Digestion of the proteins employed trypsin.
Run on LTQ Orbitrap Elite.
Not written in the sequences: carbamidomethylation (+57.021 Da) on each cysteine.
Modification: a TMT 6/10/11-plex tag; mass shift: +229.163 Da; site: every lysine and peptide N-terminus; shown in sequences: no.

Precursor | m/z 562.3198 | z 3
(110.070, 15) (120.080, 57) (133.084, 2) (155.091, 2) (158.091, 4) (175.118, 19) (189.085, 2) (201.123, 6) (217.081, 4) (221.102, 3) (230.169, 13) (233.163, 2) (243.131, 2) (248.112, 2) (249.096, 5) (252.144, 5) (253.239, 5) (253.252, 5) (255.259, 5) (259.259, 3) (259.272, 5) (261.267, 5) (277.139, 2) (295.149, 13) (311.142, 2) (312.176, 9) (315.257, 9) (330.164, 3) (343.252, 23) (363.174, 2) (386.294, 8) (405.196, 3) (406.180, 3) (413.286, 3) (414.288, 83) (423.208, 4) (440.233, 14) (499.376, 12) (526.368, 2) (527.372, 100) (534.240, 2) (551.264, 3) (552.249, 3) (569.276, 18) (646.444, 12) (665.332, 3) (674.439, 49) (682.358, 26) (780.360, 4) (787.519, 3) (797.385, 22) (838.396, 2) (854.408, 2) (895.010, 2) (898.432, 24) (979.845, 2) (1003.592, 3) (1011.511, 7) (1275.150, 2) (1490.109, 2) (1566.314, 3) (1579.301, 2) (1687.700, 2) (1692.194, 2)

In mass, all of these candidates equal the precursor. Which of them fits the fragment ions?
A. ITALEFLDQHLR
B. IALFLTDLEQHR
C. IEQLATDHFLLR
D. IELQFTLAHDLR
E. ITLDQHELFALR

IALFLTDLEQHR, listed as B. b and y ions matched in the spectrum: 2 for A, 14 for B, 2 for C, 2 for D and 2 for E.

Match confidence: almost certain, 99%
Matched peaks: 175.118 y1, 312.176 y2, 440.233 y3, 569.276 y4, 682.358 y5, 797.385 y6, 898.432 y7, 1011.511 y8, 343.252 b1, 414.288 b2, 527.372 b3, 674.439 b4, 787.519 b5, 1003.592 b7, 158.091 y1-NH3, 295.149 y2-NH3, 423.208 y3-NH3, 551.264 y4-H2O, 552.249 y4-NH3, 665.332 y5-NH3, 780.360 y6-NH3, 315.257 a1, 386.294 a2, 499.376 a3, 646.444 a4, 189.085 int TD-CO, 217.081 int TD, 243.131 int LE, 330.164 int LTD, 110.070 imm(H), 120.080 imm(F), 230.169 cleaved tag